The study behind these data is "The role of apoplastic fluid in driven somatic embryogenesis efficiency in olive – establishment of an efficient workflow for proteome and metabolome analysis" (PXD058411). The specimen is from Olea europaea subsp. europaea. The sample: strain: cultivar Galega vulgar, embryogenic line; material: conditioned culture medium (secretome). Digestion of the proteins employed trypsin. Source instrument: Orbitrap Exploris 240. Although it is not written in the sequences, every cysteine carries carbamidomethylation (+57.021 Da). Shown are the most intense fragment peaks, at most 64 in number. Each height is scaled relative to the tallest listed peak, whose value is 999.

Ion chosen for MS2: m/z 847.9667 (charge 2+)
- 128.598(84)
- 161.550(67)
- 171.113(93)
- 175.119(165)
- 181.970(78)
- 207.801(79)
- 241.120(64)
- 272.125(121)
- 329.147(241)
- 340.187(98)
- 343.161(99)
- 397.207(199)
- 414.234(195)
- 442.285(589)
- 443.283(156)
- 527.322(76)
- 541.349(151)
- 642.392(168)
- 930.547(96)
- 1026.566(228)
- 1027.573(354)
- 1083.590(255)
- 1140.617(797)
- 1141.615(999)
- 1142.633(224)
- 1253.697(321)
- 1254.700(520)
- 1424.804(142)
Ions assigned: {"y1": 175.119, "y4": 442.285, "y5": 541.349, "y6": 642.392, "y9": 1026.566, "y10": 1083.590, "y11": 1140.617, "y12": 1253.697, "b3": 272.125, "b4": 329.147, "GL internal": 171.113, "y11 M+1": 1141.615}
Shortlist:
#1 DGVGLLGGPTWTVPLGR, secure
Precursor mass error: +2.2 ppm; Explained intensity: 62%; Cleavages seen: 10 of 16; Taxon: Olea europaea; Observed mass: 1693.919 Da